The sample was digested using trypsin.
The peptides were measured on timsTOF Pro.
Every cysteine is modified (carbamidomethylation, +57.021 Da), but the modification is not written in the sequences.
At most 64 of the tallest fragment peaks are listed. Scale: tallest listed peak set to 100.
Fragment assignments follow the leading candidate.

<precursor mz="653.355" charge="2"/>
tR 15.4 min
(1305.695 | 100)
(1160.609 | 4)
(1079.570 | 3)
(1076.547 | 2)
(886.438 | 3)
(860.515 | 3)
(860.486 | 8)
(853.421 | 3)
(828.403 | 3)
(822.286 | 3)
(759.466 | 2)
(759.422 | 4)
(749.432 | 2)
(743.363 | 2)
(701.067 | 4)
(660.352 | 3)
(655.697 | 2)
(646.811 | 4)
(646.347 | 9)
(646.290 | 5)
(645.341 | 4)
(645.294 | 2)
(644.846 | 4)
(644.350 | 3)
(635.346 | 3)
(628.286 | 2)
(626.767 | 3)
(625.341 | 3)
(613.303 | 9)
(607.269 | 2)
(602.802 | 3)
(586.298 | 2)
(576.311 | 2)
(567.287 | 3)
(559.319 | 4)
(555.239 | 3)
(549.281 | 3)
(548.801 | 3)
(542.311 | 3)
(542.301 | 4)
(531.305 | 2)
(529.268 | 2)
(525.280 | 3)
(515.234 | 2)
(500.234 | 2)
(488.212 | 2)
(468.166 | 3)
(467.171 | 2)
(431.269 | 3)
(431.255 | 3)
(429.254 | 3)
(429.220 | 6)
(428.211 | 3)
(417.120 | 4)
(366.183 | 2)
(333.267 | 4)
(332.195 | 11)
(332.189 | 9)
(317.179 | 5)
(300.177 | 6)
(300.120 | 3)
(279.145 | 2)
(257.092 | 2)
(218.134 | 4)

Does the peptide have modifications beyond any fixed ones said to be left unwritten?
No, none to report.

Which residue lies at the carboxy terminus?
K, that is, lysine.

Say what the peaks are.
332.195: y3
431.255: y4
559.319: y5
646.347: y6
759.422: y7
860.486: y8
1076.547: y10
317.179: b3
660.352: b6
542.301: y5-NH3
428.211: b4-H2O
529.268: b5-H2O
429.220: b8-H2O^2
644.350: parent-H2O^2
644.846: parent-NH3^2
1305.695: parent

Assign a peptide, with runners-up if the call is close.
KTSETLSQVGQK (near certain, 99%)

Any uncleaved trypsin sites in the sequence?
The number of missed sites is 1: after K1.

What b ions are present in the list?
b3 and b6.

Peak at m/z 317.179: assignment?
mz=317.179; ion=b3; description=the first 3 residues (KTS), charge 1+